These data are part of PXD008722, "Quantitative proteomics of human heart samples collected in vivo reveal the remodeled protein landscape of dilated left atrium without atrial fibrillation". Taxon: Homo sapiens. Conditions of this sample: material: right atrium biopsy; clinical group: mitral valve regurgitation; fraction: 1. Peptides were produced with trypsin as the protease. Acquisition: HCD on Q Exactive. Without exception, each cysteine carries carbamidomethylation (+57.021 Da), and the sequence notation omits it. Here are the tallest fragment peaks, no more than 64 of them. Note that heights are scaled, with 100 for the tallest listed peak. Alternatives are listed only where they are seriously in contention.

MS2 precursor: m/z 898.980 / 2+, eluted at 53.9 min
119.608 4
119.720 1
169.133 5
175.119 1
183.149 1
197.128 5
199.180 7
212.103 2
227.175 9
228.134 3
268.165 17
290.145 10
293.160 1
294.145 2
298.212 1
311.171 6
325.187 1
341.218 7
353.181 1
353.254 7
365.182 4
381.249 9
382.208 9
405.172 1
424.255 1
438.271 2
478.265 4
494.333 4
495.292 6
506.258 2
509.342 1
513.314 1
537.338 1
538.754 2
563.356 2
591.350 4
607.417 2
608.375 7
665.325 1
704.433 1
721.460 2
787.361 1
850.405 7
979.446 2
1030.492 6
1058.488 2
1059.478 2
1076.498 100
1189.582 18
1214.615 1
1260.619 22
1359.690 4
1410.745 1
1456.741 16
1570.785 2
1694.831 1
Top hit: ILNPVAIPEGQFIDS(+27.99)R, probability 90%
Modifications: formylation on S15
Formula: C81H129N21O25
Calculated monoisotopic mass: 1795.9468 Da
Explained intensity: 85%
Source protein: Myosin-6 (MYH6, P13533)
Neutral mass: 1795.945 Da
Order taken from the database: G10-Q11, F12-I13
Fragment matches:
169.13  int. PV-CO
175.12  y1
197.13  int. PV
199.18  a2
212.10  int. NP
227.18  b2
228.13  int. LN
268.17  int. PVA
290.15  y2
311.17  int. NPV
325.19  int. LNP
341.22  b3
381.25  int. PVAI
382.21  int. NPVA
405.17  y3
424.26  int. LNPV
438.27  b4
509.34  a5
537.34  b5
538.75  y9++
591.35  b6-NH3
608.38  b6
665.33  y5
704.43  b7-NH3
721.46  b7
850.41  y7
979.45  y8
1058.49  y9-H2O
1059.48  y9-NH3
1076.50  y9
1189.58  y10
1260.62  y11
1359.69  y12
1456.74  y13
1570.79  y14